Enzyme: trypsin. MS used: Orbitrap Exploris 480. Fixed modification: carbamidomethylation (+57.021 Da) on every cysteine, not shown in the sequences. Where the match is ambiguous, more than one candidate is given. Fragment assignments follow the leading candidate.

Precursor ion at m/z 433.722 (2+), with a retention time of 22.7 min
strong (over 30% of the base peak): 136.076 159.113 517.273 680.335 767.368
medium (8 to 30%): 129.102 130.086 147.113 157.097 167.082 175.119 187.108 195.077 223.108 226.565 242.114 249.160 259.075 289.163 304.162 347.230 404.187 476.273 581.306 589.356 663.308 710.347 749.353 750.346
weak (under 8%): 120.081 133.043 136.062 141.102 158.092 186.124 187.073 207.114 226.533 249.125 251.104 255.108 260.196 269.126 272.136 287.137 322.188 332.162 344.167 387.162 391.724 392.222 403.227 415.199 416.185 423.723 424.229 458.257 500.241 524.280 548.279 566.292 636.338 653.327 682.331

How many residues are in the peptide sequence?
Residues: 8.

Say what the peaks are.
175.119 y1+ +R, 322.188 y2+ +F, 524.280 y4+ +TT, 581.306 y5+ +G, 710.347 y6+ +E, 767.368 y7+ +G, 157.097 b2+ +VG, 158.092 y1-NH3+, 749.353 y7-H2O+, 750.346 y7-NH3+, 129.102 a2+, 120.081 imm(F)

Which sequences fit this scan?
VGEGTTFR
ID confidence: confident, 99%

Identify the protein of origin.
histidine kinase (Ferpe_0081, H9U9Q0), residues 400 to 407.

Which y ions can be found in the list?
y1, y2, y4, y5, y6 and y7.

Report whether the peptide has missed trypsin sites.
None were missed.

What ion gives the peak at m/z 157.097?
m/z 157.097, ion b2+, the first 2 residues (VG), charge 1+.